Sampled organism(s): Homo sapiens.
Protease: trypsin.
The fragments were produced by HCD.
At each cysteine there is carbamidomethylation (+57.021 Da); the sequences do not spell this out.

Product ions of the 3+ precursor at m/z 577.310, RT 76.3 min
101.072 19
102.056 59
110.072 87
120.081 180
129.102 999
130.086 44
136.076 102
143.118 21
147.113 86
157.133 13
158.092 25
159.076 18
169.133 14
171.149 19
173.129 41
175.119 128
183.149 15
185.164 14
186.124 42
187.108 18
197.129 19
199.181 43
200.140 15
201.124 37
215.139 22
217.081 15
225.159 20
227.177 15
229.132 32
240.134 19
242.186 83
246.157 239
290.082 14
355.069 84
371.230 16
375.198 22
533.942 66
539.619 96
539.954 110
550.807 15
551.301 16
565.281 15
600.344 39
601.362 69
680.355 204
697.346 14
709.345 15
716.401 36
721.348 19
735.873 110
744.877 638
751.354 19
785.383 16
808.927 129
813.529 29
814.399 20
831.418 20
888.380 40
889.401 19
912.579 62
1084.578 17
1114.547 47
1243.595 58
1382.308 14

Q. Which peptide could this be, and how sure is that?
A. LKECVLRDDLLEAR (90%)

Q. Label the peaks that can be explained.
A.
744.877	y12++
246.157	y2
680.355	y11++
808.927	y13++
175.119	y1
735.873	y12-H2O++
539.954	y13+++ isotope
539.619	y13+++
242.186	b2
601.362	y5
102.056	imm E
199.181	internal LL-CO
600.344	y10++
716.401	y6
229.132	y2-NH3
158.092	y1-NH3
375.198	y3
831.418	y7
225.159	b2-NH3
814.399	y7-NH3
371.230	b3
565.281	b9++
550.807	y9++
227.177	internal LL
290.082	internal EC